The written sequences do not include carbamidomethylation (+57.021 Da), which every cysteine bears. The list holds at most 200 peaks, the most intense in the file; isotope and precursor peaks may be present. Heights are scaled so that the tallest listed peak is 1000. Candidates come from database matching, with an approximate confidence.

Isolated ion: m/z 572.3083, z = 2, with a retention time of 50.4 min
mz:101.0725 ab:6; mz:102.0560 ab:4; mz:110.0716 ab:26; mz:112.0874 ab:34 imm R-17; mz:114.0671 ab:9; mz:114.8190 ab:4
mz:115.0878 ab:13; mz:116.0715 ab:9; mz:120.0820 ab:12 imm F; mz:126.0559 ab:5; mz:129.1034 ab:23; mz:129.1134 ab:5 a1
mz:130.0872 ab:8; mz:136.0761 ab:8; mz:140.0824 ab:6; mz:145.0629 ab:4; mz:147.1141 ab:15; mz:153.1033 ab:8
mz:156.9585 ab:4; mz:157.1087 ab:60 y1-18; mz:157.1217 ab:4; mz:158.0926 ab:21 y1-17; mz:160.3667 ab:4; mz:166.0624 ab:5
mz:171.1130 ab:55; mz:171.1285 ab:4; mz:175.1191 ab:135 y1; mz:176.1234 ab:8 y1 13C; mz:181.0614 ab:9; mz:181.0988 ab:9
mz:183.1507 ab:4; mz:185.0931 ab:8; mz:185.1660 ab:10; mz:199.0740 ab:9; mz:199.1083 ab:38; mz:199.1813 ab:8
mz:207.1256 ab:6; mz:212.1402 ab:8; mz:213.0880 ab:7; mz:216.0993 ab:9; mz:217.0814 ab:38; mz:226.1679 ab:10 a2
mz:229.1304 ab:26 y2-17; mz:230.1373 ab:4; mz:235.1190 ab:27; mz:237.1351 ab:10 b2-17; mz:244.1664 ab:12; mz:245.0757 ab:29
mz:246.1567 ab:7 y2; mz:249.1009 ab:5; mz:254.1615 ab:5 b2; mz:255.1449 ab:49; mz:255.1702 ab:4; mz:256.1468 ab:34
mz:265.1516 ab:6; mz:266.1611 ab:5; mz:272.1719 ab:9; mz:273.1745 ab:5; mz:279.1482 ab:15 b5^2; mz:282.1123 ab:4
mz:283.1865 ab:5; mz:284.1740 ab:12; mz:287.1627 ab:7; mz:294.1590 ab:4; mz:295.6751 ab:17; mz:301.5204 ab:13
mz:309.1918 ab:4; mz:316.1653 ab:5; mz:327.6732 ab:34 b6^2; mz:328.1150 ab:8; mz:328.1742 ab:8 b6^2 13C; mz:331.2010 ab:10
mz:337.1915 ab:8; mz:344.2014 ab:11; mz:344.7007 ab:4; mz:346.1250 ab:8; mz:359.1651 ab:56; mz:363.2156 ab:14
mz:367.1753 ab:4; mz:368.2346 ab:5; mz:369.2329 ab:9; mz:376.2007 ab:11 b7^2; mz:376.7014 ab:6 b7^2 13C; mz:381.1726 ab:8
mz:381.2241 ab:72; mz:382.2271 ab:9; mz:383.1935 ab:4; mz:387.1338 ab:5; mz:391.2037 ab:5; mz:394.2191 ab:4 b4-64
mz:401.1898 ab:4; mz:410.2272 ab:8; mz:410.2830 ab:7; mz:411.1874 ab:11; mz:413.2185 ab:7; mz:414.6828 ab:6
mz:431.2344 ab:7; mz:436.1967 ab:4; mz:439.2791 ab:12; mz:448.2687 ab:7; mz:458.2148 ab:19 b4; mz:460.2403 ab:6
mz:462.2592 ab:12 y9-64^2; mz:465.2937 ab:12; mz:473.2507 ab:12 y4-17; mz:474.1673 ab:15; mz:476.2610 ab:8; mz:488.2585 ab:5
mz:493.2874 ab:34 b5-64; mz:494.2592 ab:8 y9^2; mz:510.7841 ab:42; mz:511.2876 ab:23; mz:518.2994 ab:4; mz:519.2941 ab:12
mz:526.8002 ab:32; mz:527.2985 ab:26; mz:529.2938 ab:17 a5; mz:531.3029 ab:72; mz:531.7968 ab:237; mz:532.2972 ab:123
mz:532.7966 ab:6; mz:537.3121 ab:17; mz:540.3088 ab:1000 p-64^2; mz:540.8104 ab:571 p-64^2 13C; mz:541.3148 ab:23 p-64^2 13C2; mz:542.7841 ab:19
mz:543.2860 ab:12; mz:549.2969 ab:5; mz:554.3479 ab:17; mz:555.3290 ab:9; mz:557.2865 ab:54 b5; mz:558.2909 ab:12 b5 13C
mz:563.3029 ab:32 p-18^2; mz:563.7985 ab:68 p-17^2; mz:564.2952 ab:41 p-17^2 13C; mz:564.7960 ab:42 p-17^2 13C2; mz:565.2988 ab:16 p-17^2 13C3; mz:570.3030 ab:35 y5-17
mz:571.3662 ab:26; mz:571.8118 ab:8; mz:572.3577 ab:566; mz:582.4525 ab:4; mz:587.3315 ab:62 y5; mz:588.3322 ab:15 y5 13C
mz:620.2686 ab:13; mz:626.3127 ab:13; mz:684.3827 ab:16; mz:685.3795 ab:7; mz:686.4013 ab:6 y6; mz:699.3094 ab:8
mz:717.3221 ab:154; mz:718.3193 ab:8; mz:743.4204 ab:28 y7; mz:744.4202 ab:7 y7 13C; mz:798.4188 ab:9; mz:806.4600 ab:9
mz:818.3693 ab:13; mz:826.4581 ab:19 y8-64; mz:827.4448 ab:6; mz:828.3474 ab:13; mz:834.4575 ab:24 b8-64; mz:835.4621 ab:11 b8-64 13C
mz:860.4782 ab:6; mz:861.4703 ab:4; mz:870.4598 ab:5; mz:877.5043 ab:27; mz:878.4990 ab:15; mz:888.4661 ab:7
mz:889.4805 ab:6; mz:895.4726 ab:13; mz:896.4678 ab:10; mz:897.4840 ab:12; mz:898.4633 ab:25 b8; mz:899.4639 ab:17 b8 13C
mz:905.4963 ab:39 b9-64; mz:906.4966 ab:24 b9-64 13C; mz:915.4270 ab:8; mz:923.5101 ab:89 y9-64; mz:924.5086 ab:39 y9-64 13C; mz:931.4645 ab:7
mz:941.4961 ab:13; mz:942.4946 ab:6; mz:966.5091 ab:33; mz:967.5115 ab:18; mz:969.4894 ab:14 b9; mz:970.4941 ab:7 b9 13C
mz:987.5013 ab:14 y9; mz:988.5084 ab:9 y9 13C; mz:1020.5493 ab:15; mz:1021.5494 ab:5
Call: RPM[Oxidation]GVPPFAR
Confidence: 95%
Other contenders: -
PTMs: oxidation on M3
Molecular formula: C51H82N16O12S
Calculated monoisotopic mass: 1142.6019 Da
Matched intensity: 51%
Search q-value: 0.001

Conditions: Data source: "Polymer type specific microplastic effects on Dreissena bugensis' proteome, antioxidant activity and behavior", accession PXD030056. Material from Dreissena rostriformis bugensis was analysed. Sample conditions: material: digestive gland. Peptides were generated by digestion with trypsin. Instrument of acquisition: Q Exactive HF-X.